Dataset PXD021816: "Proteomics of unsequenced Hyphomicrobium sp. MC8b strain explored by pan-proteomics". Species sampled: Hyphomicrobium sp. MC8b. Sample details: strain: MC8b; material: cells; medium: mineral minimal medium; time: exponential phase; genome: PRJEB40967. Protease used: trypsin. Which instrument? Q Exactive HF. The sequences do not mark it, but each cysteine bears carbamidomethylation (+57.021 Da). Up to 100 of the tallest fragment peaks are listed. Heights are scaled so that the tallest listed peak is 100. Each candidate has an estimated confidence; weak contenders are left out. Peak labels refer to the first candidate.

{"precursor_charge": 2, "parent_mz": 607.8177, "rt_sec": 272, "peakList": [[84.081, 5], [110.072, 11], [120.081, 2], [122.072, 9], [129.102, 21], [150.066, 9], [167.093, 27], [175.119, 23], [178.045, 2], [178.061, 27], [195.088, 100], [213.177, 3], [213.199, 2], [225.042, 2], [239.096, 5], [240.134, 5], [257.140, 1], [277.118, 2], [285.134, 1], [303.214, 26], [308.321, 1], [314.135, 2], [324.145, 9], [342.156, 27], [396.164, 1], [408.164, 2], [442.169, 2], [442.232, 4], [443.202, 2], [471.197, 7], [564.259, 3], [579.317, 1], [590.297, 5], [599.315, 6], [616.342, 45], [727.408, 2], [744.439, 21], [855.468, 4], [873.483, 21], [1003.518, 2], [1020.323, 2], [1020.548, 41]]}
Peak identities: 195.088 is b2, 616.342 is y5, 1020.548 is y8, 167.093 is a2, 342.156 is b3, 303.214 is y2, 175.119 is y1, 744.439 is y6, 873.483 is y7, 110.072 is Imm-H, 324.145 is b3-H2O, 471.197 is b4, 84.081 is Imm-K-NH3, 442.232 is EKPS internal, 855.468 is y7-H2O, 727.408 is y6-NH3, 443.202 is a4, 120.081 is Imm-F, 314.135 is PSE internal, 1003.518 is y8-NH3, 277.118 is FE internal, 285.134 is HF internal, 257.140 is HF-CO internal
Candidate: GHFEKPSEKR
Reliability: 99%
Mods: none | Chemical formula: C53H83N17O16 | Theoretical neutral mass: 1213.6204 Da | Matched intensity: 78% | Cleavages seen: 6 of 9 | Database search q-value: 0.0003